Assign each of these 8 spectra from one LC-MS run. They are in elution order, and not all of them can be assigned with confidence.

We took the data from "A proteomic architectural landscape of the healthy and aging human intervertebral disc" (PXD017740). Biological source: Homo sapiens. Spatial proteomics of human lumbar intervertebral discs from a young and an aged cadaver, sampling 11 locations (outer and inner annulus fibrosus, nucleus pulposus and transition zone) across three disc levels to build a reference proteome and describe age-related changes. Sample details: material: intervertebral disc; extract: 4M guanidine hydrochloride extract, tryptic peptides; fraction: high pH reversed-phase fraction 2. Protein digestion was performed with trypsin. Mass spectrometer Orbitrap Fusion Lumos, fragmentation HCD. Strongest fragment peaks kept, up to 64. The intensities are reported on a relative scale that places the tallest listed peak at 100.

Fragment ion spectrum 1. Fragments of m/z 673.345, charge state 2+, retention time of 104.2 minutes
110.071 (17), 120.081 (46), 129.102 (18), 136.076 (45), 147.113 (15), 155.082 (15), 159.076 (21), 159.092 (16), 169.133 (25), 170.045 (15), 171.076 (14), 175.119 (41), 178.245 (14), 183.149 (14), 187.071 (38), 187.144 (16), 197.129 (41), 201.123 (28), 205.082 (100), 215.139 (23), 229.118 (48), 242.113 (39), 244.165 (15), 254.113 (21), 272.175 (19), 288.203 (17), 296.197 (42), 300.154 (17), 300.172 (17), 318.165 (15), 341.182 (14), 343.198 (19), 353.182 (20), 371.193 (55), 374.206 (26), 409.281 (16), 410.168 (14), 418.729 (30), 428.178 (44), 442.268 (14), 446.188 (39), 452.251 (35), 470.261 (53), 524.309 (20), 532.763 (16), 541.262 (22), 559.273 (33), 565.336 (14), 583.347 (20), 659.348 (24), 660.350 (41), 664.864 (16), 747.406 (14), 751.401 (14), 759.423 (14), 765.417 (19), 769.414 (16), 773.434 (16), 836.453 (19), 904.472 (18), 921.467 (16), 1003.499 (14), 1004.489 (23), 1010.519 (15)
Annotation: 205.082 (y2 +DA), 318.165 (y3 +I), 371.193 (b4), 470.261 (b5 +V), 583.347 (b6 +I), 769.414 (b8 +DA), 187.071 (y2-18), 300.154 (y3-18), 559.273 (y6-18), 254.113 (b3-18), 353.182 (b4-18), 452.251 (b5-18), 565.336 (b6-18), 751.401 (b8-18), 1010.519 (b11-18), 343.198 (a4), 442.268 (a5), 296.197 (PVV internal), 409.281 (PVVI internal), 524.309 (PVVID internal)
Sequences that fit:
#1 SSPVVIDASTAIDA: 90%
Residues whose order the peaks leave open: S1-V4, D7-A8, S9-A11, D13-A14

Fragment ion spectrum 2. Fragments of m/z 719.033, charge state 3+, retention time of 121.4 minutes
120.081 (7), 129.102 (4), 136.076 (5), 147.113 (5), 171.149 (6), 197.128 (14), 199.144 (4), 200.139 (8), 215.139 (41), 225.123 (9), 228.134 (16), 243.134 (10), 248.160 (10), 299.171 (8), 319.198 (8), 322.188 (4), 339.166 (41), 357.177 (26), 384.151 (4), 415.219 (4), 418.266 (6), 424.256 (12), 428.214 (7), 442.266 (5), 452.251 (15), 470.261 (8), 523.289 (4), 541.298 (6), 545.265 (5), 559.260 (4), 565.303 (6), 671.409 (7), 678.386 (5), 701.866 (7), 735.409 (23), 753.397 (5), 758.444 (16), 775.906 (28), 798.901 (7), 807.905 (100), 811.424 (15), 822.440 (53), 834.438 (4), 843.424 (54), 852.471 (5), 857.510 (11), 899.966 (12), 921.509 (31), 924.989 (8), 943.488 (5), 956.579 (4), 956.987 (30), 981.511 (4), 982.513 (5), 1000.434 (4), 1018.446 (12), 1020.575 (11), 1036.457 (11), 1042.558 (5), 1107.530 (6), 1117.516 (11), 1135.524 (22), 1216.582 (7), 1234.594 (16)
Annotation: 147.113 (y1 +K), 248.160 (y2 +T), 319.198 (y3 +A), 418.266 (y4 +V), 565.303 (y5 +M[Oxidation]), 678.386 (y6 +L), 735.409 (y7 +G), 822.440 (y8 +S), 921.509 (y9 +V), 1020.575 (y10 +V), 807.905 (y16^2+), 843.424 (y17^2+ +A), 899.966 (y18^2+ +L), 956.987 (y19^2+ +N), 243.134 (b2 +EI), 357.177 (b3 +N), 470.261 (b4 +L), 541.298 (b5 +A), 1036.457 (b10), 1135.524 (b11 +V), 1234.594 (b12 +V), 129.102 (y1-18), 671.409 (y7-64), 758.444 (y8-64), 857.510 (y9-64), 956.579 (y10-64), 775.906 (y16-64^2+), 798.901 (y16-18^2+), 811.424 (y17-64^2+), 924.989 (y19-64^2+), 225.123 (b2-18), 339.166 (b3-18), 452.251 (b4-18), 523.289 (b5-18), 1018.446 (b10-18), 1117.516 (b11-18), 1216.582 (b12-18), 215.139 (a2), 442.266 (a4), 1107.530 (a11), 171.149 (VV-28 internal), 199.144 (VV internal), 200.139 (IN-28 internal), 228.134 (IN internal), 299.171 (NLA internal)
Sequences that fit:
#1 EINLAPDSSSVVVSGLM[Oxidation]VATK and a sodium ion in place of a proton (+21.982 Da), position not fixed by the fragments: 90%

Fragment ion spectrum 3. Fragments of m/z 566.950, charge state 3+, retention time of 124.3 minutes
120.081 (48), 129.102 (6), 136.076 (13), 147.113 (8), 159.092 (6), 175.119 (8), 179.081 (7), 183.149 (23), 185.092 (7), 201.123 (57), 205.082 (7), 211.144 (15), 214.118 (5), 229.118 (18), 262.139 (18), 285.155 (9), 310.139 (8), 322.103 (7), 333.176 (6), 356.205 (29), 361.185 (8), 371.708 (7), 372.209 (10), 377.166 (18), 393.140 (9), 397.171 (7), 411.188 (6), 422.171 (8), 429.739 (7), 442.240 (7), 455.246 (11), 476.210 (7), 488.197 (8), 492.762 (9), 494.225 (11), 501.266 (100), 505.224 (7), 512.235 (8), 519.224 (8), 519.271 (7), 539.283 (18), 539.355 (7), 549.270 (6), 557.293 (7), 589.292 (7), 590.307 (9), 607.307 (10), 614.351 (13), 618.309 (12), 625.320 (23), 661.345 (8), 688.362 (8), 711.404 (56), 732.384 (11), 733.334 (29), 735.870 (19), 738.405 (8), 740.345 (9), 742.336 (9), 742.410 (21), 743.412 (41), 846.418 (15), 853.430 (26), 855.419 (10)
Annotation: 147.113 (y1 +K), 262.139 (y2 +N[Deamidated]), 377.166 (y3 +N[Deamidated]), 505.224 (y4 +Q), 618.309 (y5 +L), 733.334 (y6 +D), 846.418 (y7 +L), 735.870 (y13^2+), 229.118 (b2 +DL), 740.345 (b7), 853.430 (b8 +L), 129.102 (y1-18), 488.197 (y4-17), 201.123 (a2), 310.139 (PPD internal), 411.188 (PPDT internal), 512.235 (PPDTT internal), 625.320 (PPDTTL internal)
Sequences that fit:
#1 DLPPDTTLLDLQN[Deamidated]N[Deamidated]K: 99%
Residues whose order the peaks leave open: D1-L2, P3-T7

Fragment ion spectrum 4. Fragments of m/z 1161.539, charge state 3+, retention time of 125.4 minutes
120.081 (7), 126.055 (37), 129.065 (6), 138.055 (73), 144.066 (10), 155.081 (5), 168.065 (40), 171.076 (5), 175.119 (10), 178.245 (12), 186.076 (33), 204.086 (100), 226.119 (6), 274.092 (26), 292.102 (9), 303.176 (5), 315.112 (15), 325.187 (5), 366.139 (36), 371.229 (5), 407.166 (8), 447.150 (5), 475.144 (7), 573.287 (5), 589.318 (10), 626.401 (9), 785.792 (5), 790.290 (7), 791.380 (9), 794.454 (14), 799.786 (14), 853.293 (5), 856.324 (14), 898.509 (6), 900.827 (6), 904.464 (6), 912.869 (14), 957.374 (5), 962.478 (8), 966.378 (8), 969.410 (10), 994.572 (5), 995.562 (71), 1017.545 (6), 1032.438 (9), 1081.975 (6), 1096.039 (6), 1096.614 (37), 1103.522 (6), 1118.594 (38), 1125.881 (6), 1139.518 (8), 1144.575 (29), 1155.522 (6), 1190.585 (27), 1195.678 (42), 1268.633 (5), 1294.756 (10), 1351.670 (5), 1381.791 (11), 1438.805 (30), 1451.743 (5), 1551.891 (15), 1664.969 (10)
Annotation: 175.119 (y1 +R), 303.176 (y3 +GA), 626.401 (y6 +PLL), 898.509 (y9 +SGQ), 995.562 (y10 +P), 1096.614 (y11 +T), 1195.678 (y12 +V), 1294.756 (y13 +V), 1381.791 (y14 +S), 1438.805 (y15 +G), 1551.891 (y16 +L), 1664.969 (y17 +L), 315.112 (b3 +C[Carbamidomethyl]PG), 475.144 (b4 +C[Carbamidomethyl]), 790.290 (b7 +SLD), 853.293 (b14^2+), 966.378 (b16^2+ +IL), 794.454 (y8-17), 900.827 (b15-18^2+), 957.374 (b16-18^2+), 447.150 (a4), 366.139 (P[Oxidation]DH internal), 371.229 (LLGS internal)
Sequences that fit:
#1 C[Carbamidomethyl]PGC[Carbamidomethyl]SLDTC[Carbamidomethyl]EC[Carbamidomethyl]P[Oxidation]DHILLGSVVTPSGQPLLGAR: 60%
#2 C[Carbamidomethyl]PGC[Carbamidomethyl]SLDTC[Carbamidomethyl]EC[Carbamidomethyl]PDH[Oxidation]ILLGSVVTPSGQPLLGAR: 5%
These differ only in where the modification sits.

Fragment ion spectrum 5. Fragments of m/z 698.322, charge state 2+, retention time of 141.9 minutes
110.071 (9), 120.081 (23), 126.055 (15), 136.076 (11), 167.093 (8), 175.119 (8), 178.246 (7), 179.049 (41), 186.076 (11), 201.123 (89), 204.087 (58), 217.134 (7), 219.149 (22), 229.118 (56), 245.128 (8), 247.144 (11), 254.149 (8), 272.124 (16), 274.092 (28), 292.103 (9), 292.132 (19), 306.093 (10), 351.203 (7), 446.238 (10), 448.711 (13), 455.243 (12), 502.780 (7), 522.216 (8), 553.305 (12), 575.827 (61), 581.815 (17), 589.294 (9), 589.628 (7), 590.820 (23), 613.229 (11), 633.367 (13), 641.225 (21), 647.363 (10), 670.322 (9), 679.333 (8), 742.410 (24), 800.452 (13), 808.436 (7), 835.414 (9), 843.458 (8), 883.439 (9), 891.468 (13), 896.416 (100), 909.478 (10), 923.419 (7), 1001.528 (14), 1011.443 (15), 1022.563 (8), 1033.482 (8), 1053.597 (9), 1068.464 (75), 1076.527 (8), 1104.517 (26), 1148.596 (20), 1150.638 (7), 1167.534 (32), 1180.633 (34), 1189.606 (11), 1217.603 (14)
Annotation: 179.049 (y1 +C[Carbamidomethyl]), 292.132 (y2 +L), 896.416 (y8), 1011.443 (y9 +D), 1068.464 (y10 +G), 1167.534 (y11 +V), 229.118 (b2 +DI), 1033.482 (b10), 1104.517 (b11 +A), 1217.603 (b12 +L), 201.123 (a2), 1076.527 (a11), 1189.606 (a12), 272.124 (VGD internal)
Sequences that fit:
#1 DIVGDPETALALC[Carbamidomethyl] with a sodium ion in place of a proton (+21.982 Da); the site is not settled: 90%

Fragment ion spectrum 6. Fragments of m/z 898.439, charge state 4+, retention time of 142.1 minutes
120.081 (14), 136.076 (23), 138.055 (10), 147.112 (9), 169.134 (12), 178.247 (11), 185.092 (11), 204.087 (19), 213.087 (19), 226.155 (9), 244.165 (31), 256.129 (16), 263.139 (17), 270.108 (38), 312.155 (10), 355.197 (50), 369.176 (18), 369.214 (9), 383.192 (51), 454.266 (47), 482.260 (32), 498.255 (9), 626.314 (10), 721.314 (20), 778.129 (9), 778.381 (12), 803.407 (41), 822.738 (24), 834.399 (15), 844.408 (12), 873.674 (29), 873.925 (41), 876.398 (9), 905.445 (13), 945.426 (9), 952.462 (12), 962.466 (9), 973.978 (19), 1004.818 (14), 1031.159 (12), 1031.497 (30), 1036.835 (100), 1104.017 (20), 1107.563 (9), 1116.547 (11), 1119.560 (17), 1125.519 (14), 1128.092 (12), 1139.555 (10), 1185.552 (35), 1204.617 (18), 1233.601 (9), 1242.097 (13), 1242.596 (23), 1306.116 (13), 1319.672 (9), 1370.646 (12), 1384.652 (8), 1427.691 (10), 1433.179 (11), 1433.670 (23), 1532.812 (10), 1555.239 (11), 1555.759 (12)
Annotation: 147.112 (y1 +K), 244.165 (y2 +P), 1242.596 (y21^2+), 1427.691 (y24^2+ +LEQ), 1004.818 (y26^3+ +SA), 1555.239 (y27^2+ +P), 873.674 (y31^4+), 312.155 (b3 +VPD), 369.176 (b4 +G), 482.260 (b5 +L), 1107.563 (b11), 226.155 (y2-18), 355.197 (y4-17), 1119.560 (y10-18), 1319.672 (y12-18), 169.134 (a2), 454.266 (a5), 256.129 (PSA internal), 270.108 (PDG internal), 369.214 (LPSA internal), 383.192 (PDGL internal), 498.255 (PSALE internal), 626.314 (PSALEQ internal), 120.081 (imm. F), 136.076 (imm. Y), 873.925 (y31^4+ iso1)
Sequences that fit:
#1 VPDGLPSALEQLYMEHN[Ammonia-loss]NVYTVPDSYFRGAPK: 20%
#2 VPDGLPSALEQLYMEHNN[Ammonia-loss]VYTVPDSYFRGAPK: 20%
These differ only in where the modification sits.

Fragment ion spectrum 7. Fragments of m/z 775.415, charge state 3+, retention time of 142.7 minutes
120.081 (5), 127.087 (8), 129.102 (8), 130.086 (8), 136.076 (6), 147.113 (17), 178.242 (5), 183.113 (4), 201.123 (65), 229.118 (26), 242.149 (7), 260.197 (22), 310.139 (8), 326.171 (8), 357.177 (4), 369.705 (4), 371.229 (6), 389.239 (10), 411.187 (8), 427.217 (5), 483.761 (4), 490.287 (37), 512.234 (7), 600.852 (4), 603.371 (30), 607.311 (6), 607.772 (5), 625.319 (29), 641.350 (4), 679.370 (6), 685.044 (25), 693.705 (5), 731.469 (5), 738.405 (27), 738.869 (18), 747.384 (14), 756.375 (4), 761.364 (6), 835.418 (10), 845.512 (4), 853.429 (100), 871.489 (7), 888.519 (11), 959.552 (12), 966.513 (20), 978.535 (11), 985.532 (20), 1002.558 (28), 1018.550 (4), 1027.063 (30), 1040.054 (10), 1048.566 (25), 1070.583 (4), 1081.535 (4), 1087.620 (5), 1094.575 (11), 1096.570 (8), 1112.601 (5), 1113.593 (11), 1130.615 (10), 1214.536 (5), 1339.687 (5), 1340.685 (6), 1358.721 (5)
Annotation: 147.113 (y1 +K), 260.197 (y2 +I), 389.239 (y3 +E), 490.287 (y4 +T), 603.371 (y5 +I), 888.519 (y7 +NK[Carbamyl]), 1002.558 (y8 +N), 1130.615 (y9 +Q), 1358.721 (y11 +DL), 1048.566 (y18^2+), 229.118 (b2 +DL), 326.171 (b3 +P), 853.429 (b8), 966.513 (b9 +L), 1081.535 (b10 +D), 129.102 (y1-18), 130.086 (y1-17), 371.229 (y3-18), 871.489 (y7-17), 985.532 (y8-17), 1112.601 (y9-18), 1113.593 (y9-17), 1040.054 (y18-17^2+), 835.418 (b8-18), 201.123 (a2), 242.149 (LQ internal), 310.139 (PPD internal), 357.177 (DLQ internal), 411.187 (PPDT internal), 512.234 (PPDTT internal), 625.319 (PPDTTL internal), 641.350 (PDTTLL internal)
Sequences that fit:
#1 DLPPDTTLLDLQNNK[Carbamyl]ITEIK: 90%
Residues whose order the peaks leave open: D1-L2, P4-L8, N14-K15

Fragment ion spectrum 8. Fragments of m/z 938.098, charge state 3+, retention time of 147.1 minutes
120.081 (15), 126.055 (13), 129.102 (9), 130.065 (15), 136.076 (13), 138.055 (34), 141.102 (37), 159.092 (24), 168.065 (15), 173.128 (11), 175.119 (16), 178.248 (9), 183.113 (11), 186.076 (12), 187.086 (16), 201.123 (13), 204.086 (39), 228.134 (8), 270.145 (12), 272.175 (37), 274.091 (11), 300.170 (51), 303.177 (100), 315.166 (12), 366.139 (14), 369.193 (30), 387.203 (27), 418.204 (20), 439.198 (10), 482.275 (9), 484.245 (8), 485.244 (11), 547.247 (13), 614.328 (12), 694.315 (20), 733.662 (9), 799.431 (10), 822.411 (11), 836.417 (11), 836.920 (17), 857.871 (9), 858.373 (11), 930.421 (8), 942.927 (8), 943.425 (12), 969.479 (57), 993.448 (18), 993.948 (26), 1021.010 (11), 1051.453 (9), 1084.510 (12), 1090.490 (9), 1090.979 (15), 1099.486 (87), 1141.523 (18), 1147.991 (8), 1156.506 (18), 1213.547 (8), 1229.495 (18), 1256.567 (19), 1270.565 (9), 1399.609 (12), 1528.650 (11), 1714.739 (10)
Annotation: 175.119 (y1 +R), 303.177 (y2 +Q), 418.204 (y3 +N[Deamidated]), 547.247 (y4 +E), 694.315 (y5 +F), 822.411 (y6 +K), 969.479 (y7 +F), 485.244 (y7^2+), 1084.510 (y8 +D), 1141.523 (y9 +G), 1270.565 (y10 +E), 1399.609 (y11 +E), 1528.650 (y12 +E), 1714.739 (y13 +W), 857.871 (y13^2+), 942.927 (y15^2+ +GL), 993.448 (y16^2+ +T), 1099.486 (y18^2+ +PD), 1156.506 (y19^2+ +N), 1256.567 (y21^2+ +SL), 300.170 (b2 +LW), 387.203 (b3 +S), 614.328 (b5 +LN), 1090.490 (y18-18^2+), 1090.979 (y18-17^2+), 1147.991 (y19-17^2+), 369.193 (b3-18), 482.275 (b4-18), 272.175 (a2), 173.128 (SL-28 internal), 183.113 (SL-18 internal), 201.123 (SL internal), 228.134 (LN internal), 315.166 (SLN internal), 120.081 (imm. F), 159.092 (imm. W), 858.373 (y13^2+ iso1), 943.425 (y15^2+ iso1), 993.948 (y16^2+ iso1)
Sequences that fit:
#1 LWSLNPDTGLWEEEGDFKFEN[Deamidated]QR at M+1: 90%
Residues whose order the peaks leave open: L1-W2, P6-D7, G9-L10